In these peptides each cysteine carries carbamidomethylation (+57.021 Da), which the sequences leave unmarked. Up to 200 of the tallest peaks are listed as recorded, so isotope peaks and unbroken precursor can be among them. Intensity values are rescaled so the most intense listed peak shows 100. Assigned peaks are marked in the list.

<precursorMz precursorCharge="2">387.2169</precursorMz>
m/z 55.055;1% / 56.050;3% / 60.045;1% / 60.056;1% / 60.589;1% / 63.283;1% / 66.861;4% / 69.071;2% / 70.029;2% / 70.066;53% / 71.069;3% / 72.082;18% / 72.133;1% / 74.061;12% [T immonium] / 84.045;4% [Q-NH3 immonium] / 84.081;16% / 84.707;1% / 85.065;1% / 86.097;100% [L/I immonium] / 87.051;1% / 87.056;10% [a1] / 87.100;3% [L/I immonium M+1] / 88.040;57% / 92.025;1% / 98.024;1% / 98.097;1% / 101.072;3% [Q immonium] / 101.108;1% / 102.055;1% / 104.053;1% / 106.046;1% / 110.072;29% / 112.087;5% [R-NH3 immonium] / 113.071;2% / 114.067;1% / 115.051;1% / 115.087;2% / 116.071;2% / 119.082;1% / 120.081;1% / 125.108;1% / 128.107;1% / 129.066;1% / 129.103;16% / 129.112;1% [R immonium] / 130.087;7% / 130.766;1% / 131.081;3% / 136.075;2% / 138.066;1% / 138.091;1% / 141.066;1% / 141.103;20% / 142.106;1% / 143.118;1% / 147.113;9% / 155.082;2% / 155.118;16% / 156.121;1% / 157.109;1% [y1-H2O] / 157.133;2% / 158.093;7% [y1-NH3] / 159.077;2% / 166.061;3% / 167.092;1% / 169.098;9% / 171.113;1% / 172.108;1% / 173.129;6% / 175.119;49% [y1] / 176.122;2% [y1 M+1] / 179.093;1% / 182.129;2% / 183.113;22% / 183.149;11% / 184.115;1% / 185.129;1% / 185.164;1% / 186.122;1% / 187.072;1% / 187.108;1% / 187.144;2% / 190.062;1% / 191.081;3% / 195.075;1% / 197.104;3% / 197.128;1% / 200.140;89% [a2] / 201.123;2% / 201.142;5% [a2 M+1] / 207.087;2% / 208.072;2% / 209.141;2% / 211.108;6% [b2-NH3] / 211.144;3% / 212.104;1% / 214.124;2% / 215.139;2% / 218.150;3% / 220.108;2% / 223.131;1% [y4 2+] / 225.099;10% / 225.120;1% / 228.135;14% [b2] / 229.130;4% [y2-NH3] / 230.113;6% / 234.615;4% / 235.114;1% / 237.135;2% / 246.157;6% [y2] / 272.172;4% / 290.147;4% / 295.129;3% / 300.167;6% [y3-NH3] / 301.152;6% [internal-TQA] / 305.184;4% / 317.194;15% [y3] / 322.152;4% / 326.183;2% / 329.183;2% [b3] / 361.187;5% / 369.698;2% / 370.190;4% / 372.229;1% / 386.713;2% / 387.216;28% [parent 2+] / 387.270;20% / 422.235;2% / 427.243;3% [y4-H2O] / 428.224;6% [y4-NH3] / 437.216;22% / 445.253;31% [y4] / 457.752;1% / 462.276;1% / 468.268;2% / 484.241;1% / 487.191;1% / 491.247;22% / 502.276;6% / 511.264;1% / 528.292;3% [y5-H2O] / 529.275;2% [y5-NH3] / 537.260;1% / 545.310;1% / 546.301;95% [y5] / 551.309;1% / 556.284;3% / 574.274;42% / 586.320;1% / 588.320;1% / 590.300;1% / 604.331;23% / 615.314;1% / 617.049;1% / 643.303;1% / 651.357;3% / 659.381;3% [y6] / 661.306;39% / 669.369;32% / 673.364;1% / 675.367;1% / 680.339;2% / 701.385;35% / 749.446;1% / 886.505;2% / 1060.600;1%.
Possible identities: {"NLTQAAR": "high, 99%"}
Calculated monoisotopic mass: 772.4192 Da | Error: +0.1 ppm | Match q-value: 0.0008 | From protein: ATP-dependent Clp protease ATP-binding subunit ClpC1 (clpC4, A0ABY3Z1N9) | Protein's organism: Streptomyces rimosus | Order not shown by the fragments: none

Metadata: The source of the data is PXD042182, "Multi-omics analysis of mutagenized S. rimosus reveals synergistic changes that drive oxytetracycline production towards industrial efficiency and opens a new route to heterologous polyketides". This sample is of Streptomyces rimosus subsp. rimosus origin. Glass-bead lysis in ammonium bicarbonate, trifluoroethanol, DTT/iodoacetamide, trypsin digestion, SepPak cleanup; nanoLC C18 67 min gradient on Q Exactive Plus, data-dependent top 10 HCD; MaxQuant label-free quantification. Recorded for this sample: material: cells. The protease used was trypsin. These are deconvoluted peaks, so an ion of higher charge, the precursor included, can appear at its 1+ m/z.